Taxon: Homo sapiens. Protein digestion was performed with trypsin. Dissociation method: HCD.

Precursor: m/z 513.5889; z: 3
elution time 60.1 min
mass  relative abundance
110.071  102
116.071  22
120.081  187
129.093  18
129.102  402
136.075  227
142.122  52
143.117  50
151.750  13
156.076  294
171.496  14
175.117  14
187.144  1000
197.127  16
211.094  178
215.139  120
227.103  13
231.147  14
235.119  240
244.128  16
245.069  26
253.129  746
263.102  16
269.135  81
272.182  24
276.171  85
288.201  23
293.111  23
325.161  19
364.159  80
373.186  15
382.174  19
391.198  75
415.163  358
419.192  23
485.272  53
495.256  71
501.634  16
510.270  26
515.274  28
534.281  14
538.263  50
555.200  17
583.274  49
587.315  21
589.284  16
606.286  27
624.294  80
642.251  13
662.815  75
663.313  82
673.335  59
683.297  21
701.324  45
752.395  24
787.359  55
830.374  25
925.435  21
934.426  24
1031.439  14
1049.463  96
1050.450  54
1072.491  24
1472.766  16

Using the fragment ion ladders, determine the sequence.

The 3+ precursor at m/z 513.5889 corresponds to a neutral mass of 1537.745 Da.

Reading the y ions from the C-terminus, with water plus a proton (19.018) as the start:
y1 156.076: +137.058 = H
y2 253.129: +97.053 = P
y3 382.174: +129.045 = E
y4 495.256: +113.082 = L/I
y5 624.294: +129.038 = E
y6 787.359: +163.065 = Y
y7 934.426: +147.067 = F
y8 1049.463: +115.037 = D
Remaining mass between the last y ion and MH+: 489.29 = a gap, not read here

Starting from a proton (1.007), the b series reads from the N-terminus:
b2 215.139: +214.132 = possibly L/I + T (order not shown)
b(n) 752.395: +537.256 = a gap, not read here

From b 215.139, y 1049.463 and the neutral mass: 275.16 = possibly F + K (order not shown)

The steps fix {214.132}{275.16}DFYELEPH, where a mass stands for residues that they leave open. Leu and Ile weigh the same, so both are written L.

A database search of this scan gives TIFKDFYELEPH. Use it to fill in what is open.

The gap of 214.132 is TI, calculated 214.132.
The gap of 275.16 is FK, calculated 275.163.
Total: 1537.745 Da calculated, 1537.745 Da from the precursor.

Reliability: secure, 99%
Ions assigned:
* 110.071 = immonium H
* 120.081 = immonium F
* 136.075 = immonium Y
* 156.076 = y1
* 187.144 = a2
* 197.127 = b2-H2O
* 215.139 = b2
* 227.103 = EP internal
* 235.119 = y2-H2O
* 244.128 = KD internal
* 253.129 = y2
* 263.102 = DF internal
* 276.171 = FK internal
* 293.111 = YE internal
* 364.159 = y3-H2O
* 382.174 = y3
* 391.198 = FKD internal
* 495.256 = y4
* 538.263 = FKDF internal
* 587.315 = b5-H2O
* 589.284 = y9++
* 606.286 = y5-H2O
* 624.294 = y5
* 662.815 = y10++
* 663.313 = y10++ iso1
* 752.395 = b6
* 787.359 = y6
* 934.426 = y7
* 1031.439 = y8-H2O
* 1049.463 = y8